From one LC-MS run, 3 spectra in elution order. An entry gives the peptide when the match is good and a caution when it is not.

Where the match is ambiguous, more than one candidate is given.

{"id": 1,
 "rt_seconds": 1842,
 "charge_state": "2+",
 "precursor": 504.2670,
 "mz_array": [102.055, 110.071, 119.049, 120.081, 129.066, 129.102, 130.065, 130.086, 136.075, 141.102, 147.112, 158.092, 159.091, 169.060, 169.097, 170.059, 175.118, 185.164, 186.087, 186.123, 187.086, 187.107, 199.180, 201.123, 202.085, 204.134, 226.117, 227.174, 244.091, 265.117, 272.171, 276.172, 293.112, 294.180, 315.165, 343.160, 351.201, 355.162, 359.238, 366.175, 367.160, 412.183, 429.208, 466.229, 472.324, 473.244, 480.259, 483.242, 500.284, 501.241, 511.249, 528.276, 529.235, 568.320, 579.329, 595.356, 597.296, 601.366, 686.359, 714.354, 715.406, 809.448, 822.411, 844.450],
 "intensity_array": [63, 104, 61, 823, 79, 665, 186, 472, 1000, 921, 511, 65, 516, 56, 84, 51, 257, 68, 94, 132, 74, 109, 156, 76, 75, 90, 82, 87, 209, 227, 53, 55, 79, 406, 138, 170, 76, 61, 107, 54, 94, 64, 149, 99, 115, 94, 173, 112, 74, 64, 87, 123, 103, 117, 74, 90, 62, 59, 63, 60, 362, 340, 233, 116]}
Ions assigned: y1 +K at 147.112; y2 +F at 294.180; y3 +W at 480.259; y4 +V at 579.329; y7 +GAD at 822.411; b1 +(cam)-K at 186.123; b4 +GAD at 429.208; b5 +V at 528.276; b6 +W at 714.354; y1-18 at 129.102; y1-17 at 130.086; y2-18 at 276.172; b2-17 at 226.117; b4-17 at 412.183; b5-17 at 511.249; a5 at 500.284; a6 at 686.359; int. GAD at 244.091; int. GADV at 343.160; immonium F at 120.081; immonium W at 159.091
Matches: {"(cam)-KGADVWFK": "toss-up, 50%", "K(cam)GADVWFK": "long shot, 25%"}
Same sequence; the site is what is uncertain.

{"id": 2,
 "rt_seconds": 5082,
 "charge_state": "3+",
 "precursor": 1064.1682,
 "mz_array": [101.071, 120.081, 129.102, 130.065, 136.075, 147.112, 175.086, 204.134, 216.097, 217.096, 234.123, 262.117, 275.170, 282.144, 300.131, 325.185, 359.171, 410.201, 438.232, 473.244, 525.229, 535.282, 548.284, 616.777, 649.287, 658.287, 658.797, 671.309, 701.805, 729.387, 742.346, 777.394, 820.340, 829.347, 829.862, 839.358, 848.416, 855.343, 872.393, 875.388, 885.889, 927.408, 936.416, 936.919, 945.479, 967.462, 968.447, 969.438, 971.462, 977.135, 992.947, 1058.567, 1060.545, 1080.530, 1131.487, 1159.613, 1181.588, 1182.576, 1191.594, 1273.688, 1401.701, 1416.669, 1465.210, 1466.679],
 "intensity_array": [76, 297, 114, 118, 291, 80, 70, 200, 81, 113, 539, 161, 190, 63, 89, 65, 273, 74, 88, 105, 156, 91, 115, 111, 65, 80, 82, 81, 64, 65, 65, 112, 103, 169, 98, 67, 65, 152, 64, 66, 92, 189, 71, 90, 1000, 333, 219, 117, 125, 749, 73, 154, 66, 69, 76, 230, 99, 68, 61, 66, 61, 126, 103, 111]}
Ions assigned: y1 +K at 147.112; y2 +G at 204.134; y3 +A at 275.170; y5 +C(cam)L at 548.284; y7 +TQ at 777.394; y8 +A at 848.416; y9 +P at 945.479; y9^2 at 473.244; y10 +L at 1058.567; y11 +T at 1159.613; y27^2 at 1416.669; y28^2 +P at 1465.210; y28^3 at 977.135; b2 +NF at 262.117; b3 +P at 359.171; b6 +PSQ at 671.309; y1-18 at 129.102; b8-18 at 839.358; a2 at 234.123; int. SQ at 216.097; int. PPS at 282.144; int. PPSQ at 410.201; int. PPSQD at 525.229; immonium Q at 101.071; immonium F at 120.081; immonium Y at 136.075
Matches: {"NFPPSQDASGDLYTTSSQLTLPATQC(cam)LAGK with a sodium ion in place of a proton (+21.982 Da) (unlocalised)": "toss-up, 40%"}

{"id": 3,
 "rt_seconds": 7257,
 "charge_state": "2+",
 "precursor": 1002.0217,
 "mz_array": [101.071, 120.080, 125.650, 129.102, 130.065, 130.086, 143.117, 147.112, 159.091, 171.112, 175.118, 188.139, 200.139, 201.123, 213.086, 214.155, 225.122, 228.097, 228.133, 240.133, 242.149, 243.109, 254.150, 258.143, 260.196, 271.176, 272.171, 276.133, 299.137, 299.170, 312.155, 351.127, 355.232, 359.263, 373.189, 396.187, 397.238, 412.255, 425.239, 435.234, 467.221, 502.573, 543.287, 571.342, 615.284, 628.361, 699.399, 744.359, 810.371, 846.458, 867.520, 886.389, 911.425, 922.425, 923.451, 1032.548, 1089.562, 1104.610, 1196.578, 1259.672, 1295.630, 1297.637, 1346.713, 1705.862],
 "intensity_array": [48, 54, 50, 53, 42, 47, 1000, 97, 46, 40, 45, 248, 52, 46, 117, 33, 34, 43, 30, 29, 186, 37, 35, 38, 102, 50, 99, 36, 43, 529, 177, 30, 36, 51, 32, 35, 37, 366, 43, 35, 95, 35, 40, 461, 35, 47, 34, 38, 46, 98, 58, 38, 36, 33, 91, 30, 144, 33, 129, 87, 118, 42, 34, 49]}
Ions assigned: y1 +K at 147.112; y2 +L at 260.196; y3 +V at 359.263; y5 +PD at 571.342; y6 +Q at 699.399; y7 +F at 846.458; y8 +W at 1032.548; y9 +G at 1089.562; y11 +GI at 1259.672; y12 +S at 1346.713; b1 +(cam)-I at 171.112; b2 +Q at 299.170; b3 +L at 412.255; b4 +M at 543.287; b6 +NS at 744.359; y1-18 at 129.102; y1-17 at 130.086; a1 at 143.117; a2 at 271.176; int. PD at 213.086; int. QL-28 at 214.155; int. GIG at 228.133; int. SGI-18 at 240.133; int. QL at 242.149; int. SGI at 258.143; int. FQ at 276.133; int. PDV at 312.155; int. QLM at 373.189; int. PDVL at 425.239; immonium Q at 101.071; immonium F at 120.080; immonium W at 159.091
Matches: {"(cam)-IQLMNSGIGWFQPDVLK": "very likely, 90%"}
PTMs: carbamidomethylation on the N-terminus; Intensity explained: 70%; Residues whose order the peaks leave open: G7-I8, P13-D14

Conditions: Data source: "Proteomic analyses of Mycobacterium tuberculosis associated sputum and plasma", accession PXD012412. The study covers Mycobacterium tuberculosis and Homo sapiens. Proteomic survey of sputum and blood plasma from people with active tuberculosis, latent tuberculosis and healthy individuals, aiming to find biomarkers that distinguish infection outcomes. Proteins digested by filter-aided sample preparation (FASP) with trypsin; shotgun LC-MS/MS on an Ultimate 3000 nano-LC coupled to a Q Exactive mass spectrometer, data-dependent acquisition. Recorded for this sample: extract: FASP tryptic digest. Protein digestion was performed with trypsin. Peptides were fragmented with HCD and the spectra were recorded on Q Exactive.